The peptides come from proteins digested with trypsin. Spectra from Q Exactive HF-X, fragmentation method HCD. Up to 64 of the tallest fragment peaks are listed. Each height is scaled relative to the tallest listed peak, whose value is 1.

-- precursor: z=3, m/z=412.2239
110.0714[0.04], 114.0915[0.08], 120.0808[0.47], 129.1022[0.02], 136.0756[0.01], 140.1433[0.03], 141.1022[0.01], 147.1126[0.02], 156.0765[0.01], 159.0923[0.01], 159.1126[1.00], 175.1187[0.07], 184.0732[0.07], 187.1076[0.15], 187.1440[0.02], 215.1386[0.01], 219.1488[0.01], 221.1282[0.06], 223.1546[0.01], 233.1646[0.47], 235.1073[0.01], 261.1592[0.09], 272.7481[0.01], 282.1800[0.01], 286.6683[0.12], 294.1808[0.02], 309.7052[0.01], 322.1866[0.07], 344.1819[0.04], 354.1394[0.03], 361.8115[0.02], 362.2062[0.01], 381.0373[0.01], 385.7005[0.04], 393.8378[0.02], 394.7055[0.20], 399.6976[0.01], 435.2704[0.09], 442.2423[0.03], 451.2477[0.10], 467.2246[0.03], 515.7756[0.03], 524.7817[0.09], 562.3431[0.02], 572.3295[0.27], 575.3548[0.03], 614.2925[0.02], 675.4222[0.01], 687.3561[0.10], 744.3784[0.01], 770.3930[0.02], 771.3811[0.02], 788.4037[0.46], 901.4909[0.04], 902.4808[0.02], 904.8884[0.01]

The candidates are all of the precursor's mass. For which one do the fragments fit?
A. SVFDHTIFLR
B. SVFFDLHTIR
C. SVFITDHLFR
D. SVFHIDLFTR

C - SVFITDHLFR. Matches (b and y ions) = 6 for A, 5 for B, 13 for C and 5 for D.

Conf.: firm
Fragment assignments:
H immonium 110.0714
F immonium 120.0808
a2 159.1126
y1 175.1187
b2 187.1076
int. IT-CO 187.1440
int. IT 215.1386
int. FI-CO 233.1646
int. FI 261.1592
y4^2 286.6683
y2 322.1866
y5^2 344.1819
int. TDH 354.1394
int. FIT 362.2062
y6-H2O^2 385.7005
y6^2 394.7055
y3 435.2704
y7-H2O^2 442.2423
y7^2 451.2477
int. ITDH 467.2246
y8-H2O^2 515.7756
y8^2 524.7817
y4 572.3295
y5 687.3561
y6-H2O 770.3930
y6-NH3 771.3811
y6 788.4037
y7 901.4909